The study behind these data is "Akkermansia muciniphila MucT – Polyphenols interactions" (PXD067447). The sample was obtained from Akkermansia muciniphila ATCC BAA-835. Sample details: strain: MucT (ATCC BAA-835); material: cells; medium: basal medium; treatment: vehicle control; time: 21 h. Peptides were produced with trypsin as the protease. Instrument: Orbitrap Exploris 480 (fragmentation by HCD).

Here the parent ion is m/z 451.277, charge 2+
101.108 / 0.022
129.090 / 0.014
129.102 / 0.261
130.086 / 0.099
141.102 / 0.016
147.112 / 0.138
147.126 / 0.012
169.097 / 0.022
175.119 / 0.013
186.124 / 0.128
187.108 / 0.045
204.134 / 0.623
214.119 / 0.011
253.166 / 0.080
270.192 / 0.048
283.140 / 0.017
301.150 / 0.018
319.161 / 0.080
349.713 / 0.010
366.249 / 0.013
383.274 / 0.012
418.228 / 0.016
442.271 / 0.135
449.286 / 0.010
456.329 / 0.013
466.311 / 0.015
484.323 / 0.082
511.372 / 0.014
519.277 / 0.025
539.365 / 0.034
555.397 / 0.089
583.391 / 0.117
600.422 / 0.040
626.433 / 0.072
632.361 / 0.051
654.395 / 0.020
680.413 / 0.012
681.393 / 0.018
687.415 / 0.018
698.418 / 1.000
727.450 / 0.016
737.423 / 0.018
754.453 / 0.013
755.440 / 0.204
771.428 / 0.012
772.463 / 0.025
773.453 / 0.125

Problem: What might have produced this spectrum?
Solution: LRITVDGK
Confidence in the match: confident
Also possible: none in contention

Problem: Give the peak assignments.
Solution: 101.108 immonium K, 129.102 y1-H2O, 130.086 y1-NH3, 147.112 y1, 186.124 y2-H2O, 187.108 y2-NH3, 204.134 y2, 253.166 b2-NH3, 270.192 b2, 301.150 y3-H2O, 319.161 y3, 349.713 b6 2+, 366.249 b3-NH3, 383.274 b3, 418.228 y4, 442.271 precursor-H2O 2+, 456.329 a4, 466.311 b4-H2O, 484.323 b4, 519.277 y5, 555.397 a5, 583.391 b5, 632.361 y6, 680.413 b6-H2O, 681.393 b6-NH3, 698.418 b6, 737.423 b7-H2O, 755.440 b7, 771.428 y7-NH3

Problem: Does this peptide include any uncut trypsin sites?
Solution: Missed sites: 1, after R2.

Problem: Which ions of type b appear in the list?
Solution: b2, b3, b4, b5, b6 and b7.

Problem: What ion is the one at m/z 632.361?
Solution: m/z 632.361 is y6: the last 6 residues (ITVDGK), charge 1+.

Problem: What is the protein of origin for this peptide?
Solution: Biotin/lipoyl attachment domain-containing protein (Amuc_0203, B2UM98), residues 4 to 11.